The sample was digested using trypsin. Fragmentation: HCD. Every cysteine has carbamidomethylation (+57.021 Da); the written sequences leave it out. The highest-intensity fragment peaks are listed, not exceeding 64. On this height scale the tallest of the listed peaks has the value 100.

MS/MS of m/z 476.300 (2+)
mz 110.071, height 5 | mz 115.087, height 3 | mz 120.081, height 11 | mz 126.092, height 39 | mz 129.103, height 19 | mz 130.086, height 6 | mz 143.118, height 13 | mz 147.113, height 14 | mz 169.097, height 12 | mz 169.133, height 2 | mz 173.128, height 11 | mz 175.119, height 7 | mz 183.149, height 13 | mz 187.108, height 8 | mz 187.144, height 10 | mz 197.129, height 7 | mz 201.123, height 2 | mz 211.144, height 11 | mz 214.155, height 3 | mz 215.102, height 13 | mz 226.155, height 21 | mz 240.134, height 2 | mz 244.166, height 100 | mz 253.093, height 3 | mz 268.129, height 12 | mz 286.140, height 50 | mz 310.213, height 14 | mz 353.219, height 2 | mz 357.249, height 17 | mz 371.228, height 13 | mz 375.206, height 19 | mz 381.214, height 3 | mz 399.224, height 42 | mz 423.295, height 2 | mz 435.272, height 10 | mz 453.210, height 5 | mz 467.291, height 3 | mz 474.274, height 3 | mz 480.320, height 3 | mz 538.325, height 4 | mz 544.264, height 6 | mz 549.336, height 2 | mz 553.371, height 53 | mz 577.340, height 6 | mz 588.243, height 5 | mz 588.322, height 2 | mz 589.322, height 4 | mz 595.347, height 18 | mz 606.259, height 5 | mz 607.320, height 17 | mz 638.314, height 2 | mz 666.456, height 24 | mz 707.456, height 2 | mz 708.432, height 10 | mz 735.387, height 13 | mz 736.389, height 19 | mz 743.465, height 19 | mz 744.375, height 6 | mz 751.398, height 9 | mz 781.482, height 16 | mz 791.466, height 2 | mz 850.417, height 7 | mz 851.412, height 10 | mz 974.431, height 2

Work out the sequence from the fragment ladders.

The precursor at m/z 476.300 with charge 2+ has a neutral mass of 950.585 Da.

y fragments, read from the C-terminus, starting with one water and one proton (19.018):
y1 147.113: +128.095 = K
y2 244.166: +97.053 = P
y3 357.249: +113.083 = L/I
y5 553.371: +196.122 = possibly P + V (order not shown)
y6 666.456: +113.085 = L/I
y7 781.482: +115.026 = D
Interval from the last y ion to the full peptide (MH+): 170.11 = possibly A + V, or G + L/I (order not shown)

b series, read from the N-terminus, starting from a proton (1.007):
b2 286.140: +285.133 = possibly E + R, or V + W (order not shown)
b3 399.224: +113.084 = L/I
b5 595.347: +196.123 = possibly P + V (order not shown)
b6 708.432: +113.085 = L/I
Subtract the last b ion from the whole peptide (MH+, less water): 225.15 = possibly K + P (order not shown)

Combined: [gap 170.11]DL[gap 196.123]LPK. These steps give only the mass of each gap. Each L may be isoleucine.

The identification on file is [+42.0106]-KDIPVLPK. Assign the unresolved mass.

170.11 Da is [+42.0106]-K, whose residues add up to 170.106.
196.123 Da is PV, whose residues add up to 196.121.
The whole peptide comes to 950.580 Da, against 950.585 measured.

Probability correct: 0.90
Fragment annotation:
y1 147.113
y2 244.166
y3 357.249
y5 553.371
y6 666.456
y7 781.482
b2 286.140
b3 399.224
b5 595.347
b6 708.432
y1-H2O 129.103
y1-NH3 130.086
y2-H2O 226.155
b2-H2O 268.129
b3-H2O 381.214
b5-H2O 577.340
a1 143.118
a3 371.228
parent-H2O(2+) 467.291
internal-PV-CO 169.133
internal-IP-CO 183.149
internal-PV 197.129
internal-IP 211.144
internal-IPV 310.213
internal-IPVL 423.295